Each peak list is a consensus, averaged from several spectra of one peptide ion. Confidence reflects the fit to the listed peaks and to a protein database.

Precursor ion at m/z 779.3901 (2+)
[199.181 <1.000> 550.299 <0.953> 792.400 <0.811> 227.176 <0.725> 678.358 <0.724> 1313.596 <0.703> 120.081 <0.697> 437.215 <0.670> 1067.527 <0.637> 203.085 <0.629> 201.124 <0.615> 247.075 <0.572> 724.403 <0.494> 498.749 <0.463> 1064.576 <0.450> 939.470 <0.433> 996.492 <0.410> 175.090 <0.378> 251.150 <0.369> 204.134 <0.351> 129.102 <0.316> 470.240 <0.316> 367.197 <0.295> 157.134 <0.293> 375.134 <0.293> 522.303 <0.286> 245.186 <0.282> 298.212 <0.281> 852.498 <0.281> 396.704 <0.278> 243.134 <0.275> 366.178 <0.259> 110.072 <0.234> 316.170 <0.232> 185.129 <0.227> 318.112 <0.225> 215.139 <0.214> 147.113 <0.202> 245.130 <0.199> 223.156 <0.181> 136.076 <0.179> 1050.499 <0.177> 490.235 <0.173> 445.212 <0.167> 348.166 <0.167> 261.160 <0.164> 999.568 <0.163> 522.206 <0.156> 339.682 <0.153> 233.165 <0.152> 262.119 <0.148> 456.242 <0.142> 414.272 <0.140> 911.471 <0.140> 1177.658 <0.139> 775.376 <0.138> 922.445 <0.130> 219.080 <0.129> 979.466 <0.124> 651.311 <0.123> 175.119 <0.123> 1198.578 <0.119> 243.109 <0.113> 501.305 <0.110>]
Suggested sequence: HLDAIQNFGAMDIL
Est. probability: 99%
Calculated mass: 1556.7657 Da
Explained intensity: 66%
Bonds covered: 11 of 13
Order not shown by the fragments: H1-L2
Marked peaks:
- y2 +IL, 245.19
- b2 +HL, 251.15
- b3 +D, 366.18
- b4 +A, 437.22
- b5 +I, 550.30
- b6 +Q, 678.36
- b7 +N, 792.40
- b7²⁺, 396.70
- b8 +F, 939.47
- b8²⁺, 470.24
- b9 +G, 996.49
- b9²⁺, 498.75
- b10 +A, 1067.53
- b11 +M, 1198.58
- b12 +D, 1313.60
- y2-H2O, 227.18
- b3-H2O, 348.17
- b7-NH3, 775.38
- b8-NH3, 922.45
- b9-NH3, 979.47
- b9-NH3²⁺, 490.24
- b10-NH3, 1050.50
- a2, 223.16
- a5, 522.30
- a8, 911.47
- int(AI-CO), 157.13
- int(AM-CO), 175.09
- int(AI), 185.13
- int(AM), 203.09
- int(MD-CO), 219.08
- int(QN), 243.11
- int(MD), 247.08
- int(NF), 262.12
- int(AMD), 318.11
- int(GAMD), 375.13
- imm. H, 110.07
- imm. F, 120.08

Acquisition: The sample was sourced from Escherichia coli. Fragmentation was done with HCD.